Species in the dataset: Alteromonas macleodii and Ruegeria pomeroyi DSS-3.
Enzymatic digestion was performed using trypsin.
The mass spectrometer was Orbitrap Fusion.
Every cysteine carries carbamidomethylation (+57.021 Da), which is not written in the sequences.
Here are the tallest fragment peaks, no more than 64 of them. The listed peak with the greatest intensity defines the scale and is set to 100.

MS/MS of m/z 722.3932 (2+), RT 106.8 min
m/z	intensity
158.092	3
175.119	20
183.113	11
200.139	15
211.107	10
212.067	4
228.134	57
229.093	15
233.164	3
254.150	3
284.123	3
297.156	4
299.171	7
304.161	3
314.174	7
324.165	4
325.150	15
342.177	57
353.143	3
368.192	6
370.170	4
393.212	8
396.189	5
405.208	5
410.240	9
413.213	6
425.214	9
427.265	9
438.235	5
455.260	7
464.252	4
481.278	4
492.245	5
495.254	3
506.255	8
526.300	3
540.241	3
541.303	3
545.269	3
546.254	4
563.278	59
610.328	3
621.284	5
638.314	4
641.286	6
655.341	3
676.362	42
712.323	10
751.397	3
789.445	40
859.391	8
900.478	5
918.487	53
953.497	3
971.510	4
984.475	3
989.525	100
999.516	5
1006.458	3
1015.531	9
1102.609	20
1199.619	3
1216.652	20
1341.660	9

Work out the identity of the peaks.
175.119 [y1 +R] | 304.161 [y2 +E] | 405.208 [y3 +T] | 506.255 [y4 +T] | 563.278 [y5 +G] | 676.362 [y6 +L] | 789.445 [y7 +L] | 918.487 [y8 +E] | 989.525 [y9 +A] | 1102.609 [y10 +L] | 1216.652 [y11 +N] | 228.134 [b2 +LN] | 342.177 [b3 +N] | 455.260 [b4 +L] | 526.300 [b5 +A] | 655.341 [b6 +E] | 158.092 [y1-NH3] | 545.269 [y5-H2O] | 546.254 [y5-NH3] | 900.478 [y8-H2O] | 971.510 [y9-H2O] | 1199.619 [y11-NH3] | 211.107 [b2-NH3] | 324.165 [b3-H2O] | 325.150 [b3-NH3] | 438.235 [b4-NH3] | 638.314 [b6-NH3] | 751.397 [b7-NH3] | 200.139 [a2] | 427.265 [a4] | 229.093 [int. NN] | 299.171 [int. NLA] | 413.213 [int. NNLA]

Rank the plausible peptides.
- LNNLAELLGTTER | 0.99

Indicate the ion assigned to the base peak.
Assignment for m/z 989.525: y9, i.e. the last 9 residues (AELLGTTER), charge 1+.

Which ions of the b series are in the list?
b2, b3, b4, b5 and b6.

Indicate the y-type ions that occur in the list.
y1, y2, y3, y4, y5, y6, y7, y8, y9, y10 and y11.